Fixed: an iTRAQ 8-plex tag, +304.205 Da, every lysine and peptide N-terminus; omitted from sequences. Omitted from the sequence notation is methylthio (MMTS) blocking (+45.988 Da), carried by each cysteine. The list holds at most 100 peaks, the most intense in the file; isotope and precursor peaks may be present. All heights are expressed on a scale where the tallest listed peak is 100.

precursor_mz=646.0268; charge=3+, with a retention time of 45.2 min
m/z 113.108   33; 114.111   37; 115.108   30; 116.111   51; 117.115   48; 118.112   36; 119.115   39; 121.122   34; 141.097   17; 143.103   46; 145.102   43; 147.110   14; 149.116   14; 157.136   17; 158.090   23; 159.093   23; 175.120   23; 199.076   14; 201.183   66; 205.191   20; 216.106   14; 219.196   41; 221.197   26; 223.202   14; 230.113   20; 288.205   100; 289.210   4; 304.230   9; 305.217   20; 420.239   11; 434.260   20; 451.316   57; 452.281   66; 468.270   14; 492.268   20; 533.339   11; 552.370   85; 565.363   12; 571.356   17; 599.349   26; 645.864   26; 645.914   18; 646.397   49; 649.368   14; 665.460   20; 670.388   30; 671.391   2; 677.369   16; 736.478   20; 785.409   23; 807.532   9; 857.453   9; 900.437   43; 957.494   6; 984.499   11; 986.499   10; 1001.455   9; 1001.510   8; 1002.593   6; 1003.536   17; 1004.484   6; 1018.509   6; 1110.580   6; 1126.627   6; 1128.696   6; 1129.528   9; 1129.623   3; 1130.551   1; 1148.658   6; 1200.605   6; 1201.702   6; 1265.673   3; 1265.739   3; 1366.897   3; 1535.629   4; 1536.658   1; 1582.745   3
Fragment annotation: 451.316: y1 +K, 552.370: y2 +T, 665.460: y3 +L, 736.478: y4 +A, 807.532: y5 +A, 452.281: b1 +F, 599.349: b2 +F, 670.388: b3 +A, 785.409: b4 +D, 900.437: b5 +D, 1129.528: b7 +TQ, 1200.605: b8 +A, 571.356: a2, 113.108: reporter ion, 114.111: reporter ion, 115.108: reporter ion, 116.111: reporter ion, 117.115: reporter ion, 118.112: reporter ion, 119.115: reporter ion, 121.122: reporter ion, 671.391: b3 iso1
Proposed peptide: FFADDTQAALTK [high, 99%]
Calculated mass: 1935.0563 Da
Source protein: E3 UFM1-protein ligase 1 (UFL1, O94874)
Location: 560-571

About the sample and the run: The sample was obtained from Homo sapiens. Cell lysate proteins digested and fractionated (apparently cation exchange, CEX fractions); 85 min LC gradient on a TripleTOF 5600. The sample: strain: Calu-3; material: cells. Proteins were proteolysed with trypsin. Mass spectrometer: TripleTOF 5600.